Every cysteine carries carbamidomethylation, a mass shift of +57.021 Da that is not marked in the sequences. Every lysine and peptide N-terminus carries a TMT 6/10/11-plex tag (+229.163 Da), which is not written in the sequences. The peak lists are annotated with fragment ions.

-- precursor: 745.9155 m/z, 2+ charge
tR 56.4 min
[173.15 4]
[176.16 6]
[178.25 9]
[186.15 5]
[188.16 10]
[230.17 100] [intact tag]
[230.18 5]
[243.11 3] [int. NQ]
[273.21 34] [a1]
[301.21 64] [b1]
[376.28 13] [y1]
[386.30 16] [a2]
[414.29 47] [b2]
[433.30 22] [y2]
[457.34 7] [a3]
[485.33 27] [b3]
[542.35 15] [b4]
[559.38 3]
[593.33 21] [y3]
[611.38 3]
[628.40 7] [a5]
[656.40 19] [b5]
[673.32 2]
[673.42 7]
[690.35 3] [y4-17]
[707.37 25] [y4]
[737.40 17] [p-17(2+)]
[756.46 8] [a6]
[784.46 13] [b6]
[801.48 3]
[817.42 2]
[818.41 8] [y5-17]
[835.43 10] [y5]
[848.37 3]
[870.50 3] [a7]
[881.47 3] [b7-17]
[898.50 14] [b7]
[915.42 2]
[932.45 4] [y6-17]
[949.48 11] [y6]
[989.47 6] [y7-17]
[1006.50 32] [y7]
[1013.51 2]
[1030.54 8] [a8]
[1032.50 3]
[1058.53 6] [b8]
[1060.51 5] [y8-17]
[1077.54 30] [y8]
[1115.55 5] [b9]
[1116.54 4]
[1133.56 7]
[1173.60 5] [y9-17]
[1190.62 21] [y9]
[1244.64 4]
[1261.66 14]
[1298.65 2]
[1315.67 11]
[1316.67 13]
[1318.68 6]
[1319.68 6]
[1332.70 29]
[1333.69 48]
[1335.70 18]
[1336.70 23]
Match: ALAGNQNCGK
Reliability: 0.99
Alternative assignments: none close
Modified residues: only the fixed ones
Calculated monoisotopic mass: 1489.8077 Da
Precursor mass error: +5.9 ppm
Matched intensity: 71%
Cleavages seen: 9 of 9
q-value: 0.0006
Species: Desulfitobacterium hafniense
Measured neutral mass: 1489.816 Da
Specificity: one end was not made by the enzyme

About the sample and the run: The material is from Desulfitobacterium hafniense DCB-2. Peptides were generated by digestion with trypsin. Precursors were fragmented using HCD; instrument: Orbitrap Fusion Lumos.